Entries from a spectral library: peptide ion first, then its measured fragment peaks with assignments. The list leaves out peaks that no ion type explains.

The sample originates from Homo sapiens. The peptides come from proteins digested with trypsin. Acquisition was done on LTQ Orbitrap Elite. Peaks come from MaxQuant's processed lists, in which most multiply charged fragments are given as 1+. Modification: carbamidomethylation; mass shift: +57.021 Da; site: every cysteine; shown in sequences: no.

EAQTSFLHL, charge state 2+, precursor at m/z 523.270
717.39 <999> y6
269.16 <920> y2
616.35 <671> y5
827.44 <558> y7-H2O
311.14 <542> b3-H2O
183.08 <486> b2-H2O
110.07 <438> immonium H
382.24 <411> y3
173.09 <379> a2
828.43 <369> y7-NH3
529.31 <343> y4
200.10 <254> int AQ
251.15 <147> y2-H2O
485.25 <126> int SFLH
120.08 <109> immonium F
201.09 <104> b2
845.45 <93> y7
412.18 <91> b4-H2O
329.15 <71> b3
398.22 <55> int FLH
699.39 <52> y6-H2O
308.68 <50> y5++
230.11 <39> int QT
336.16 <34> int TSF
132.10 <32> y1
598.33 <29> y5-H2O
212.10 <25> int QT-H2O
Confidence in the match: near certain

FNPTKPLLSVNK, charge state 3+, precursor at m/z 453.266
120.08 <999> immonium F
1096.67 <686> y10
770.48 <508> y7
129.10 <345> y1-H2O
262.12 <218> b2
447.26 <161> y4
245.09 <128> b2-NH3
261.15 <121> y2
327.20 <111> int PTK
234.12 <111> a2
449.79 <107> y8++
230.15 <99> int TK
147.11 <95> y1
366.23 <79> y10+++
Confidence in the match: near certain

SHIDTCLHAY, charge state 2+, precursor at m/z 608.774
225.10 <999> b2
110.07 <653> immonium H
964.43 <402> b8
992.44 <301> y8
879.37 <264> y7
136.08 <218> immonium Y
936.44 <214> a8
338.18 <199> b3
390.18 <182> y3
827.38 <173> b7
197.10 <135> a2
599.78 <118> parent-H2O++
518.24 <113> b9++
182.08 <94> y1
714.29 <69> b6
764.35 <62> y6
Confidence in the match: near certain

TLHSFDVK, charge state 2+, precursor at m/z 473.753
732.37 <999> y6
246.18 <758> y2
187.14 <570> a2
487.19 <494> int HSFD
110.07 <436> immonium H
147.11 <388> y1
701.32 <385> b6
595.31 <320> y5
129.10 <305> y1-H2O
352.20 <216> b3
130.09 <180> y1-NH3
714.36 <115> y6-H2O
215.14 <94> b2
228.17 <89> y2-H2O
845.45 <81> y7
225.10 <81> int HS
683.32 <62> b6-H2O
350.14 <54> int SFD
439.23 <43> b4
508.28 <41> y4
334.19 <38> b3-H2O
800.40 <38> b7
197.13 <32> b2-H2O
229.16 <29> y2-NH3
120.08 <28> immonium F
465.25 <17> parent-NH3++
421.21 <14> b4-H2O
361.21 <14> y3
372.17 <14> int HSF
Confidence in the match: near certain